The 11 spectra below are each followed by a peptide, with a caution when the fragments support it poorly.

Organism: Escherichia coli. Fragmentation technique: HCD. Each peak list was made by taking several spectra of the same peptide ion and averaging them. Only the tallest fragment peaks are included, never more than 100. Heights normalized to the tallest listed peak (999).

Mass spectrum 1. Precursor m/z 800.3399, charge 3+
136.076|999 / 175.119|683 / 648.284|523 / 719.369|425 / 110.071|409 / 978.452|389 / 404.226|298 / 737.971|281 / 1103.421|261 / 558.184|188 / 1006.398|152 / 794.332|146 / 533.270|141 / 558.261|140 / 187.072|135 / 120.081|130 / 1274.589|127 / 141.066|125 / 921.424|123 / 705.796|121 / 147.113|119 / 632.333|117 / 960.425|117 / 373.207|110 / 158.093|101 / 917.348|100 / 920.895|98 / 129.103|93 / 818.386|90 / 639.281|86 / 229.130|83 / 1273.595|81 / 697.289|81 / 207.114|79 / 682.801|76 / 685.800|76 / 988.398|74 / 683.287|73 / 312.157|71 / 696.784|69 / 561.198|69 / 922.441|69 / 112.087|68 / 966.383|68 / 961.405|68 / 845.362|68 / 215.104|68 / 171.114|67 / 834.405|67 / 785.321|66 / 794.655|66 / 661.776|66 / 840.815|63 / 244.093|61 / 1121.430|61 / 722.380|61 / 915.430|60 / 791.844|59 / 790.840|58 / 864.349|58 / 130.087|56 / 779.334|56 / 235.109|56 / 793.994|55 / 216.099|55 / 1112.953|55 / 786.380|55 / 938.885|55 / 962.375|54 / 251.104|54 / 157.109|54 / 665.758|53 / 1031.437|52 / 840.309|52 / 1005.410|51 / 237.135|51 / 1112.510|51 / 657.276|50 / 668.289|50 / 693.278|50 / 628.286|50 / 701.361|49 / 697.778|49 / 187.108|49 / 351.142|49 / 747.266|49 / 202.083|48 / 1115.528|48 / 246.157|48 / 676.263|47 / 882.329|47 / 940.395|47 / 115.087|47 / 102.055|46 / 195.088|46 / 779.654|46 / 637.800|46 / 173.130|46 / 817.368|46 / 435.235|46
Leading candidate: ADYADSLTEN[+45.9877]GTHGSDSVESAAR 0.99
Calculated monoisotopic mass: 2397.9979 Da
Annotated peaks:
102.055 → Imm-E
110.071 → Imm-H
112.087 → Imm-R-NH3
136.076 → Imm-Y
157.109 → y1-H2O
158.093 → y1-NH3
175.119 → y1
187.072 → b2
187.108 → int SV
195.088 → int HG
207.114 → int YA-CO
229.130 → y2-NH3
235.109 → int YA
246.157 → y2
404.226 → y4
533.270 → y5
558.261 → y11^2+
628.286 → y13-H2O^2+
632.333 → y6
701.361 → y7-H2O
719.369 → y7
794.332 → p-H2O^3+
794.655 → p-NH3^3+
817.368 → y8-NH3
834.405 → y8
840.815 → b16^2+
921.424 → y9
922.441 → y9 iso1
960.425 → y10-H2O
961.405 → y10-NH3
978.452 → y10
1112.953 → b22^2+
1115.528 → y11
1273.595 → y13
1274.589 → y13 iso1

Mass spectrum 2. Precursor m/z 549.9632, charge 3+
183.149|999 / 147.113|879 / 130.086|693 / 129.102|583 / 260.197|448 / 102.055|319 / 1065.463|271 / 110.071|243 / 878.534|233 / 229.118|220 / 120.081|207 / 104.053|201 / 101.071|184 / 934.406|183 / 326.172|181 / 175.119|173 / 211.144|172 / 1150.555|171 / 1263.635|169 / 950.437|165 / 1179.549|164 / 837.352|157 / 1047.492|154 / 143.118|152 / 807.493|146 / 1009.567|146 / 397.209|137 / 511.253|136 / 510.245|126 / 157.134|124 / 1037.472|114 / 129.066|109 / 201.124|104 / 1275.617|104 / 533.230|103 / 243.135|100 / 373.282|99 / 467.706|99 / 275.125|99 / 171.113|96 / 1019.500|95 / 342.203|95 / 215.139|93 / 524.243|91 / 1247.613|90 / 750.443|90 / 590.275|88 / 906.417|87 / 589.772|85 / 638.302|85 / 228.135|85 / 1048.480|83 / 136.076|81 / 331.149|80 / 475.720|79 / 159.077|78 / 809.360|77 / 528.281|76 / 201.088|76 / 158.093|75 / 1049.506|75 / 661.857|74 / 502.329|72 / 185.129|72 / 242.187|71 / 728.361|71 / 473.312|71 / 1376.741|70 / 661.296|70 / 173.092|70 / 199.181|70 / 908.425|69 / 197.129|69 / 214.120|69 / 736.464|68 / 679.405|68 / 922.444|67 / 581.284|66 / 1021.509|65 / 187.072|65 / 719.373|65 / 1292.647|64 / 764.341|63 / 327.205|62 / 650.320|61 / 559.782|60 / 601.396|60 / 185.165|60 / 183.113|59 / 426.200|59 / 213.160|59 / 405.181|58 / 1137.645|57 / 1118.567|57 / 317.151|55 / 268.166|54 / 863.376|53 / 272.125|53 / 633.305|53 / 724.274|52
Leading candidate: PLDANQMAALVELLK plus a sodium ion in place of a proton (+21.982 Da), site not determined 0.99
Annotated peaks:
101.071 → Imm-Q
104.053 → Imm-M
129.102 → y1-H2O
130.086 → y1-NH3
147.113 → y1
183.149 → a2
211.144 → b2
242.187 → y2-H2O
260.197 → y2
326.172 → b3
331.149 → int QMA
373.282 → y3
397.209 → b4
511.253 → b5
661.857 → y12^2+
719.373 → y13^2+
736.464 → y6
807.493 → y7
878.534 → y8
1009.567 → y9

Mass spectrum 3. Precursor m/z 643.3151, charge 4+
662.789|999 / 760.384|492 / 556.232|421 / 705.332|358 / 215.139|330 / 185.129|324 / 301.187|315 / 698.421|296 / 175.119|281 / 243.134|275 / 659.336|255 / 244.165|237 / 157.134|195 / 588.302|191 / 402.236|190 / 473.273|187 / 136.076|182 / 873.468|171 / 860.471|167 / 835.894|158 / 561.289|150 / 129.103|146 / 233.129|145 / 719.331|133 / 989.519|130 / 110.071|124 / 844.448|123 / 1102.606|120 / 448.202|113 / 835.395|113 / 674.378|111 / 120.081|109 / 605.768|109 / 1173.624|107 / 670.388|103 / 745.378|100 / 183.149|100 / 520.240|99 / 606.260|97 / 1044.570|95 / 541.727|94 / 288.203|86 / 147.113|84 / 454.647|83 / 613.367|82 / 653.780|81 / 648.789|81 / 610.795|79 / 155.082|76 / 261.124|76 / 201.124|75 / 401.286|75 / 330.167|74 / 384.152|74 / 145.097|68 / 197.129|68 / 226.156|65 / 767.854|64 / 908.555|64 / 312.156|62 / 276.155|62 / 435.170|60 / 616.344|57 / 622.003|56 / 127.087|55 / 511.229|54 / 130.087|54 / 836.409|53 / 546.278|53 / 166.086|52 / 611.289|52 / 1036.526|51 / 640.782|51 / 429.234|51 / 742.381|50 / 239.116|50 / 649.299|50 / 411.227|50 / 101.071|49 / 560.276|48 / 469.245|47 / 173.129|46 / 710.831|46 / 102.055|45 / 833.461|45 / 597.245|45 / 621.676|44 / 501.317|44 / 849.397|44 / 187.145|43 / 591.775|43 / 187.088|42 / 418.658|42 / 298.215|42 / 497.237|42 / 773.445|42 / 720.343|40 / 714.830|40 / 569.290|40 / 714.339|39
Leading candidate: IELSSAQQTDVNLPYITADATGPK plus a potassium ion in place of a proton (+37.956 Da), site not determined 0.90
Annotated peaks:
101.071 → Imm-Q
129.103 → y1-H2O
130.087 → y1-NH3
136.076 → Imm-Y
147.113 → y1
226.156 → y2-H2O
244.165 → y2
301.187 → y3
402.236 → y4
473.273 → y5
588.302 → y6
659.336 → y7
742.381 → y8-H2O
760.384 → y8
873.468 → y9
1036.526 → y10

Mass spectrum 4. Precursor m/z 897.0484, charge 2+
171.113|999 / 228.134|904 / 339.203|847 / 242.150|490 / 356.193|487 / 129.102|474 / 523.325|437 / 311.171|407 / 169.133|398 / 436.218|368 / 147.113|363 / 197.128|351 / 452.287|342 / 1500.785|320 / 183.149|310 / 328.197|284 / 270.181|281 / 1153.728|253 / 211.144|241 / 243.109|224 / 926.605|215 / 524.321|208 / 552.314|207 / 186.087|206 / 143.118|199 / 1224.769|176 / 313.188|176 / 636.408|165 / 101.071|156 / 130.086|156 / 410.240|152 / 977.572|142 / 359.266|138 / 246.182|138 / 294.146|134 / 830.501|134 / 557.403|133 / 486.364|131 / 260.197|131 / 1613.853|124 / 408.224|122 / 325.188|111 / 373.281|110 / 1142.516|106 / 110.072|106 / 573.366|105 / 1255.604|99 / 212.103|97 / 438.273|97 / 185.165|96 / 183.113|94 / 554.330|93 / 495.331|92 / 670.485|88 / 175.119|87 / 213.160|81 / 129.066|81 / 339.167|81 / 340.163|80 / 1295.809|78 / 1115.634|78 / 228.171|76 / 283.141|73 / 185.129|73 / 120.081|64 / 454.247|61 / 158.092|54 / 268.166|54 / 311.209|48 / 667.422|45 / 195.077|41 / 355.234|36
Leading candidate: [+58.0055]-VAVLGAAGGIGQALALLLK 0.90
Calculated monoisotopic mass: 1792.0822 Da
Annotated peaks:
101.071 → Imm-Q
129.102 → y1-H2O
130.086 → a1
147.113 → y1
260.197 → y2
373.281 → y3
486.364 → y4
557.403 → y5
670.485 → y6
926.605 → y9
1153.728 → y12
1224.769 → y13
1295.809 → y14

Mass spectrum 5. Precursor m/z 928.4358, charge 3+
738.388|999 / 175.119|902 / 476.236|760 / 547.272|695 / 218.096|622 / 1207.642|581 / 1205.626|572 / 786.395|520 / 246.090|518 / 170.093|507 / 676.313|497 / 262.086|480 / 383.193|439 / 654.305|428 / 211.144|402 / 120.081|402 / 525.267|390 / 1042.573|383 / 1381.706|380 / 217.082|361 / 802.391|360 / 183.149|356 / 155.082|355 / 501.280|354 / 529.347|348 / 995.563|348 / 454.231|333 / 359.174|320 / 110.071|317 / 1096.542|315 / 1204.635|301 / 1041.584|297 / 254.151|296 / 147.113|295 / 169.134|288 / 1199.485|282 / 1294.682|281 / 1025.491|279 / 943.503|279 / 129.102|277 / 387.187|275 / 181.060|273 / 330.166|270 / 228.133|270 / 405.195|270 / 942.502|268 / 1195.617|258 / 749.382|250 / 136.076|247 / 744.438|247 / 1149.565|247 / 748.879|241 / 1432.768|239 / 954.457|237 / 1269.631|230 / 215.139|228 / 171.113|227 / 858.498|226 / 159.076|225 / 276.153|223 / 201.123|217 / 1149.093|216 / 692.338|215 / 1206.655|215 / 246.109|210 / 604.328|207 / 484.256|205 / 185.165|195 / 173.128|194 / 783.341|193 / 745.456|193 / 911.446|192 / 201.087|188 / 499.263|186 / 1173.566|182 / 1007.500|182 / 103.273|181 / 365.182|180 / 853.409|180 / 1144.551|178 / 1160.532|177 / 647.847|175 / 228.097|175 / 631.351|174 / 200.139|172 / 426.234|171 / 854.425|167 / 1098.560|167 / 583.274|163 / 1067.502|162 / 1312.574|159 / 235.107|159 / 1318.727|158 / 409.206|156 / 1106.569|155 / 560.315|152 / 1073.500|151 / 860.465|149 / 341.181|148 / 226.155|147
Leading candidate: NMITGAAQM[+15.9949]DGAILVVAATDGPMPQTR, carrying a potassium ion in place of a proton (+37.956 Da) at an undetermined site 0.70 or NMITGAAQMDGAILVVAATDGPM[+15.9949]PQTR with a potassium ion in place of a proton (+37.956 Da) (unlocalised) 0.10 or NM[+15.9949]ITGAAQMDGAILVVAATDGPMPQTR + a potassium ion in place of a proton (+37.956 Da) (site open) 0.05
Annotated peaks for the leading candidate:
175.119 → y1
218.096 → a2
246.090 → b2
359.174 → b3
365.182 → y6^2+
484.256 → y4-NH3
501.280 → y4
786.395 → y7
1073.500 → y10
1144.551 → y11
1269.631 → y25^2+

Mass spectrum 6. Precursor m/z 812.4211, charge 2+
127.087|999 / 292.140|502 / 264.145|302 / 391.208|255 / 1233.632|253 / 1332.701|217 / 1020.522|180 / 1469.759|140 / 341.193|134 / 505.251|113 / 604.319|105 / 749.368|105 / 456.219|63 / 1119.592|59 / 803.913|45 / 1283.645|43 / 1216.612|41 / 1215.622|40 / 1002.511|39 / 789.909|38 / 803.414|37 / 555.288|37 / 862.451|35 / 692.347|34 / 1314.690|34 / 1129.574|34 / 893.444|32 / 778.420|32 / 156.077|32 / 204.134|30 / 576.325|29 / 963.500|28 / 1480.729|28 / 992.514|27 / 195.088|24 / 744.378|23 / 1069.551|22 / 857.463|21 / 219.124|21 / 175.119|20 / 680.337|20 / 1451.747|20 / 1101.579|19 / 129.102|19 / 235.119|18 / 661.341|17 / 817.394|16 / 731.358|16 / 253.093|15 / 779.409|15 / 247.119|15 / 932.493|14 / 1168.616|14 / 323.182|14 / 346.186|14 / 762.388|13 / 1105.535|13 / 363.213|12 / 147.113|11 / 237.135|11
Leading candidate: [+57.0215]-PHVNVGTIGHVDHGK 0.70 or PH[+57.0215]VNVGTIGHVDHGK 0.25
Annotated peaks for the leading candidate:
127.087 → a1
129.102 → y1-H2O
147.113 → y1
195.088 → int GH
204.134 → y2
237.135 → int HV
253.093 → int DH
264.145 → a2
292.140 → b2
323.182 → y3-H2O
341.193 → y3
363.213 → a3
391.208 → b3
456.219 → y4
505.251 → b4
555.288 → y5
576.325 → a5
604.319 → b5
661.341 → b6
692.347 → y6
731.358 → y7-H2O
744.378 → b7-H2O
749.368 → y7
762.388 → b7
803.414 → p-H2O^2+
803.913 → p-NH3^2+
857.463 → b8-H2O
862.451 → y8
932.493 → b9
963.500 → y9
1002.511 → y10-H2O
1020.522 → y10
1069.551 → b10
1101.579 → y11-H2O
1119.592 → y11
1168.616 → b11
1215.622 → y12-H2O
1216.612 → y12-NH3
1233.632 → y12
1283.645 → b12
1314.690 → y13-H2O
1332.701 → y13
1451.747 → y14-H2O
1469.759 → y14

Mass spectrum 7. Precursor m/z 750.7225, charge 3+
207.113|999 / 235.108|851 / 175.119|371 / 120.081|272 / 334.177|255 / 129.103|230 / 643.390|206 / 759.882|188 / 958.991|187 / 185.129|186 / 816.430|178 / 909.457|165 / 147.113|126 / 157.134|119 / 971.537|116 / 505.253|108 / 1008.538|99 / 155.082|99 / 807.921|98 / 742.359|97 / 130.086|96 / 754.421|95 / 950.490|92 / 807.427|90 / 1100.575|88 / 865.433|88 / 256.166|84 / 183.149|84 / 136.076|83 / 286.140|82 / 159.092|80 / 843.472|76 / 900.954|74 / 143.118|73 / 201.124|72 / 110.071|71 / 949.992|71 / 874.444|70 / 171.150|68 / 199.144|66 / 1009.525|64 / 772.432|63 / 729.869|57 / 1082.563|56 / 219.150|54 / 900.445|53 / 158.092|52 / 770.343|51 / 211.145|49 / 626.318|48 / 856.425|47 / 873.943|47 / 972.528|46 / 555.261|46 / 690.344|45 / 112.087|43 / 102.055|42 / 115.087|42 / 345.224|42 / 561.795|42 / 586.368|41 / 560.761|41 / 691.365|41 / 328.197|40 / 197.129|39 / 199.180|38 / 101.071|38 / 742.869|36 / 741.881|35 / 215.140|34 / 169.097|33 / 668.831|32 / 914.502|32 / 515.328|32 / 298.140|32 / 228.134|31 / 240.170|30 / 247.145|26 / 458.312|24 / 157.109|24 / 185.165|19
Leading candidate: SFVVADIPGLIEGAAEGAGLGIR with a potassium ion in place of a proton (+37.956 Da); the site is not settled 0.99
Annotated peaks:
102.055 → Imm-E
112.087 → Imm-R-NH3
120.081 → Imm-F
155.082 → int PG
157.109 → y1-H2O
158.092 → y1-NH3
171.150 → int VV-CO
175.119 → y1
183.149 → int IP-CO
199.144 → int VV
207.113 → a2
211.145 → int IP
219.150 → int FV-CO
228.134 → int GLG
235.108 → b2
247.145 → int FV
286.140 → int VAD
328.197 → y3-NH3
334.177 → b3
345.224 → y3
458.312 → y4
505.253 → y11^2+
515.328 → y5
560.761 → y12-H2O^2+
586.368 → y6
626.318 → y13^2+
643.390 → y7
759.882 → y16^2+
807.427 → y17-H2O^2+
807.921 → y17-NH3^2+
816.430 → y17^2+
865.433 → y18-NH3^2+
873.943 → y18^2+
874.444 → y18^2+ iso1
900.445 → y19-H2O^2+
900.954 → y19-NH3^2+
909.457 → y19^2+
949.992 → y20-H2O^2+
950.490 → y20-NH3^2+
958.991 → y20^2+
1008.538 → y21^2+

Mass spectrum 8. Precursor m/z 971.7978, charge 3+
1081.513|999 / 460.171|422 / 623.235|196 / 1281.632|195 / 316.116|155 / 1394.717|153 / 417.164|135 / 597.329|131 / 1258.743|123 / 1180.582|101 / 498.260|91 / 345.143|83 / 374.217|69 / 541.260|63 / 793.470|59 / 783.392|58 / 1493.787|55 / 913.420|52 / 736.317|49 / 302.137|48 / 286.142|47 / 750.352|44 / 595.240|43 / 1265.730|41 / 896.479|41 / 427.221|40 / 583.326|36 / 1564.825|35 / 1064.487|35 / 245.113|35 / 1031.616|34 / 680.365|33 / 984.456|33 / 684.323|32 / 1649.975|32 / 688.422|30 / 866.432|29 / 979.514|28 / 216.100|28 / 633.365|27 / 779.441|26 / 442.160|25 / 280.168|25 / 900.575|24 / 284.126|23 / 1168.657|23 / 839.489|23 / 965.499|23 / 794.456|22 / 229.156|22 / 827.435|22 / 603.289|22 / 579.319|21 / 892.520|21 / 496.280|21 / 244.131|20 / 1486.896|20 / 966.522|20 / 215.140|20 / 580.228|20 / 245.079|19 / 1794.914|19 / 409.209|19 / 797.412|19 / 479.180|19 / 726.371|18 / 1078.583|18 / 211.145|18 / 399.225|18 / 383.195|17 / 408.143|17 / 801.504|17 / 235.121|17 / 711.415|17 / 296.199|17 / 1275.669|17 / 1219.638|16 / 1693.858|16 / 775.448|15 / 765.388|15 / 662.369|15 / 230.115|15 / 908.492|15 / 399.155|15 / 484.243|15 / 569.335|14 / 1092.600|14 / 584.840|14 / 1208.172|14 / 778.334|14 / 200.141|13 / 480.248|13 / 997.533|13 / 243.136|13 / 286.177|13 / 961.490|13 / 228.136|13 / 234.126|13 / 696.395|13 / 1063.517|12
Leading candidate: TAEDYLGE[+43.9898]PVTEAVITVPAYFNDAQR 0.90 or TAEDYLGEPVTE[+43.9898]AVITVPAYFNDAQR 0.05
Calculated monoisotopic mass: 2912.3716 Da
Annotated peaks for the leading candidate:
215.140 → int IT
245.079 → int ED
284.126 → b3-H2O
302.137 → b3
316.116 → int AED
374.217 → y3
399.155 → b4-H2O
408.143 → int EDY
417.164 → b4
427.221 → int PVTE
479.180 → int AEDY
498.260 → int PVTEA
541.260 → y9^2+
580.228 → b5
597.329 → int PVTEAV
603.289 → y5
913.420 → y7
984.456 → y8
1064.487 → y9-NH3
1081.513 → y9
1180.582 → y10
1281.632 → y11
1394.717 → y12
1493.787 → y13
1564.825 → y14
1693.858 → y15
1794.914 → y16

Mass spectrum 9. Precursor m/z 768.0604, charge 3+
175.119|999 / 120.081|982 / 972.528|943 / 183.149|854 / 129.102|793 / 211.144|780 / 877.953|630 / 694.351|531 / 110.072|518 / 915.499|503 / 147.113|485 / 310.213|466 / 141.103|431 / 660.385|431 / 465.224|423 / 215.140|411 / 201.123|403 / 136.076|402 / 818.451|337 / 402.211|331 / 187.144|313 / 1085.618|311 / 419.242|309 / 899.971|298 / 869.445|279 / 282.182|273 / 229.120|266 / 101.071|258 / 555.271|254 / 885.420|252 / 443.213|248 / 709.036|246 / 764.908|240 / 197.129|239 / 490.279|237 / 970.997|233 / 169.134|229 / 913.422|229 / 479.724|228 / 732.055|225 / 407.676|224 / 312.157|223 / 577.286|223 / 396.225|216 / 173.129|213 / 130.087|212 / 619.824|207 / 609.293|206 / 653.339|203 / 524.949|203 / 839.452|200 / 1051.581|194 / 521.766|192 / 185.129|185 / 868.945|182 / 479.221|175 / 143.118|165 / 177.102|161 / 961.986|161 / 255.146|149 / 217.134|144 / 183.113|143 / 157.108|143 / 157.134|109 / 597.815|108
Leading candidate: LPANPETPVIM[+15.9949]IGPGTGIAPFR, carrying a potassium ion in place of a proton (+37.956 Da) at an undetermined site 0.98
Annotated peaks:
120.081 → Imm-F
157.108 → y1-H2O
175.119 → y1
183.149 → a2
211.144 → b2
282.182 → b3
310.213 → int PVI
396.225 → b4
402.211 → y3-NH3
419.242 → y3
490.279 → y4
660.385 → y6
818.451 → y8
915.499 → y9
972.528 → y10
1085.618 → y11

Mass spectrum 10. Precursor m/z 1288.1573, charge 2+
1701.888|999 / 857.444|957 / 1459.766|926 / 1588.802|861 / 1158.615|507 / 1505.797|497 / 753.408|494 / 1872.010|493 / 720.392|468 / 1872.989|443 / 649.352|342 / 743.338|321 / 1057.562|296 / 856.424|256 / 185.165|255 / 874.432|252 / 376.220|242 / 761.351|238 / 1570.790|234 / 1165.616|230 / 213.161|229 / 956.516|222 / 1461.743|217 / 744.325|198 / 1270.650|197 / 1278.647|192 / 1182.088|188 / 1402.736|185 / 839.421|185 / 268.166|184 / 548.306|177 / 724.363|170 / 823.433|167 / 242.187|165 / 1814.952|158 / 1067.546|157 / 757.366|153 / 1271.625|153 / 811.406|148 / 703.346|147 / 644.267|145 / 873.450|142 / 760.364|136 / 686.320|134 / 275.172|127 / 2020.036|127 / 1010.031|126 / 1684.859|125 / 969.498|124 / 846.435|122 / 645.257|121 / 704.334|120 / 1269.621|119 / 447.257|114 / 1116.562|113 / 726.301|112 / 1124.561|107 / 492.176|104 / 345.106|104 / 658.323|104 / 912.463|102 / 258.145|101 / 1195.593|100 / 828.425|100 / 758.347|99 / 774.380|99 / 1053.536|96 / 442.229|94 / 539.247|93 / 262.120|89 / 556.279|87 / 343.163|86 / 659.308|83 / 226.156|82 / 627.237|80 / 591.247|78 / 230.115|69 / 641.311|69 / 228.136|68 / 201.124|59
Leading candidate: VINDNF[+0.9840]GIIEGLMTTVHATTATQK 0.99
Calculated monoisotopic mass: 2574.3000 Da
Annotated peaks:
185.165 → a2
201.124 → int TV
213.161 → b2
228.136 → int IN
230.115 → int TQ
258.145 → y2-NH3
275.172 → y2
343.163 → int IND
376.220 → y3
442.229 → b4
447.257 → y4
492.176 → int NDNF[+0.9840]
539.247 → b5-NH3
548.306 → y5
556.279 → b5
649.352 → y6
686.320 → b6-H2O
704.334 → b6
720.392 → y7
743.338 → b7-H2O
744.325 → b7-NH3
761.351 → b7
846.435 → a8
856.424 → b8-H2O
857.444 → y8
874.432 → b8
956.516 → y9
969.498 → b9-H2O
1057.562 → y10
1067.546 → y20^2+
1116.562 → b10
1158.615 → y11
1182.088 → y22^2+
1269.621 → b12-NH3
1271.625 → y12-H2O
1402.736 → y13
1459.766 → y14
1570.790 → y15-H2O
1588.802 → y15
1684.859 → y16-NH3
1701.888 → y16
1814.952 → y17
1872.010 → y18
1872.989 → y18 iso1
2020.036 → y19

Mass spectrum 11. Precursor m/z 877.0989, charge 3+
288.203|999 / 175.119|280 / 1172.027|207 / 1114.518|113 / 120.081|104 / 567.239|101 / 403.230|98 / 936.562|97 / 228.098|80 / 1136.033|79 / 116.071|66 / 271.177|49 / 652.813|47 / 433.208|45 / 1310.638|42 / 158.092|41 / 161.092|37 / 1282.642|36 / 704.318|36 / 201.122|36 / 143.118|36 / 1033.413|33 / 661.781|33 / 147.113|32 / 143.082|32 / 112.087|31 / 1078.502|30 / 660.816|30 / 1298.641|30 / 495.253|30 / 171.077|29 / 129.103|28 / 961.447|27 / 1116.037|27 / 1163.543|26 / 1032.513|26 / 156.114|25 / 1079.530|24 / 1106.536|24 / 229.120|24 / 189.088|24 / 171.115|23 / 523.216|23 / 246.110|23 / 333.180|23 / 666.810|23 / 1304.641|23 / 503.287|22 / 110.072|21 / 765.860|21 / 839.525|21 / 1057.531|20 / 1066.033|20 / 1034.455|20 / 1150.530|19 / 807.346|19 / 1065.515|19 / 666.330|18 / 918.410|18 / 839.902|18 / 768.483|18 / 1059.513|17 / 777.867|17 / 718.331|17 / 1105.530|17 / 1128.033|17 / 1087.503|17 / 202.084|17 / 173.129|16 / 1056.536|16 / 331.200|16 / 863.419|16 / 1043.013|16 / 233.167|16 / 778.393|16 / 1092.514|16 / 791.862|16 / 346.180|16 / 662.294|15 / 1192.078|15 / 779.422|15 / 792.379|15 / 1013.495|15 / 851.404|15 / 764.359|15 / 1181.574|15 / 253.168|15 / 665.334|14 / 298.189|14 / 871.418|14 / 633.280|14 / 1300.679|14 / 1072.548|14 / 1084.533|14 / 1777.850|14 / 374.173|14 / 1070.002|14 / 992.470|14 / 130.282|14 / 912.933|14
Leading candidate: ST[+43.0058]GIADTVLFGPEPEFFLFDDIR 0.90
Calculated monoisotopic mass: 2628.2748 Da
Annotated peaks:
112.087 → Imm-R-NH3
120.081 → Imm-F
143.118 → int GI-CO
158.092 → y1-NH3
171.115 → int GI
173.129 → int TV-CO
175.119 → y1
201.122 → int TV
202.084 → int T[+43.0058]G
229.120 → int DI
271.177 → y2-NH3
288.203 → y2
374.173 → int PEF
403.230 → y3
665.334 → y5
871.418 → p-NH3^3+
1072.548 → y8
1298.641 → y10